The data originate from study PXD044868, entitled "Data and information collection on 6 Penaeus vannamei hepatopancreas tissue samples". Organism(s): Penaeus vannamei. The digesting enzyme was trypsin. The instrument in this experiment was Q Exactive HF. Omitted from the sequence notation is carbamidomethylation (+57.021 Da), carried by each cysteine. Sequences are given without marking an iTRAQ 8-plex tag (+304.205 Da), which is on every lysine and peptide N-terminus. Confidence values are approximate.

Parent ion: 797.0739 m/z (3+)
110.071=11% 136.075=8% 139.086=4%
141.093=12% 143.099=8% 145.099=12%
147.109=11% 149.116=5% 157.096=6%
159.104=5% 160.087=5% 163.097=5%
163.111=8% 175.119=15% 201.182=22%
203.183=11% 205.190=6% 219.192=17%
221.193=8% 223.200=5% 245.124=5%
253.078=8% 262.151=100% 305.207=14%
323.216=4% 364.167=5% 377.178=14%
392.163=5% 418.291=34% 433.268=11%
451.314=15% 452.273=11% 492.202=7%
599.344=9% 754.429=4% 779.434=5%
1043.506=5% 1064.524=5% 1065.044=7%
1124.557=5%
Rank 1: QGYFMRPTIITGLDDN(deam)SR
Certainty: 0.85
Modifications: deamidation on N16
Calculated monoisotopic mass: 2388.2050 Da
Precursor error: -2.2 ppm
Backbone bonds with an ion: 5 of 17
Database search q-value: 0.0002
Precursor neutral mass: 2388.200 Da
Stretches of unproven order: G2-D14
What each peak is:
mz,ion
175.119,y1
262.151,y2
377.178,y3
492.202,y4
433.268,b1
1064.524,b16 2+
245.124,y2-NH3
136.075,immonium Y